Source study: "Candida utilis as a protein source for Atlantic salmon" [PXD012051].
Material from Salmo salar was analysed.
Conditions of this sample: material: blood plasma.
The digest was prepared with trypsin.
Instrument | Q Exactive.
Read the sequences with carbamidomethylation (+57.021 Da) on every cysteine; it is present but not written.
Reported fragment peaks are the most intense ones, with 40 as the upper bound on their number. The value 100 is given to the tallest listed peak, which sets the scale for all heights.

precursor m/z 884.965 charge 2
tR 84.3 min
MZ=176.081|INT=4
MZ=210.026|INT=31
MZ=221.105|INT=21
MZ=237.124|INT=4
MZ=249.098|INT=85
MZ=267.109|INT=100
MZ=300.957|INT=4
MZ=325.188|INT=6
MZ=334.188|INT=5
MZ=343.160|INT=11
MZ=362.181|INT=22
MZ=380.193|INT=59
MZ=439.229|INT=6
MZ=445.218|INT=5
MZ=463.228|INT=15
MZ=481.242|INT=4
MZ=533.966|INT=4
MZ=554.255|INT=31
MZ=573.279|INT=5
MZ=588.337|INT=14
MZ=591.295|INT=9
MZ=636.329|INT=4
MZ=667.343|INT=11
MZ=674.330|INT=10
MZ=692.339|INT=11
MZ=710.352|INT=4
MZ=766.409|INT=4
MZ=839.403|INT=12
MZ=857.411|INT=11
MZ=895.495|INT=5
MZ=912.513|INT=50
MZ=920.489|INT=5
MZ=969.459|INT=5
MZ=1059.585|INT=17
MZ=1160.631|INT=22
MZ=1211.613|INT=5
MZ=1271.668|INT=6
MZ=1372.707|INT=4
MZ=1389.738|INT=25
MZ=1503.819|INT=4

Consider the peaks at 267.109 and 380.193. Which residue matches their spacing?
Subtraction gives 113.084, which matches the residue mass of leucine or isoleucine (L/I) (113.084).

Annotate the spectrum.
* 588.34 = y5
* 912.51 = y8 +PNI
* 1059.59 = y9 +F
* 1160.63 = y10 +T
* 1389.74 = y12 +TQ
* 267.11 = b2 +EH
* 380.19 = b3 +I
* 481.24 = b4 +T
* 710.35 = b6 +QT
* 857.41 = b7 +F
* 591.30 = b10^2 +PNI
* 895.50 = y8-17
* 1271.67 = y11-17
* 636.33 = y11-17^2
* 1372.71 = y12-17
* 249.10 = b2-18
* 362.18 = b3-18
* 463.23 = b4-18
* 692.34 = b6-18
* 839.40 = b7-18
* 325.19 = int(PNI)
* 343.16 = int(IND)
* 439.23 = int(PNIN)
* 554.26 = int(PNIND)
* 667.34 = int(PNINDL)

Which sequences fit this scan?
EHITQTFPNINDLVK (0.99)

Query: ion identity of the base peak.
The peak at m/z 267.109 is assigned to b2, which represents the first 2 residues (EH), charge 1+.

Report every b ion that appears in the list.
b2, b3, b4, b6, b7 and b10.

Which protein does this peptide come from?
Complement C3 (LOC106595495, A0A1S3QRL5), residues 320 to 334 (not unique: other genes encoding it, 3).